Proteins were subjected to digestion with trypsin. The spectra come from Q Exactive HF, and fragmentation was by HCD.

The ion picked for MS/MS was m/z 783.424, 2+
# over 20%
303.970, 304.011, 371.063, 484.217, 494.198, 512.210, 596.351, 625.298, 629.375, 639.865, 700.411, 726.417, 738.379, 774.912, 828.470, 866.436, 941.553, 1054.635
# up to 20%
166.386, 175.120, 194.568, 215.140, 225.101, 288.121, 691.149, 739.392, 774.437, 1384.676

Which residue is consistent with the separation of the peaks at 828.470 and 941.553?
The interval measures 113.083 and matches leucine or isoleucine (L/I), residue mass 113.084.

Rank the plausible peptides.
DATSHLIQAGGLGGLR, firm

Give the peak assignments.
y1 (175.12); b3 (288.12); a5 (484.22); b5-H2O (494.20); b5 (512.21); y12++ (596.35); b6 (625.30); y7 (629.38); y13++ (639.87); y8 (700.41); b7 (738.38); parent-NH3++ (774.91); y9 (828.47); b8 (866.44); y10 (941.55); y11 (1054.64)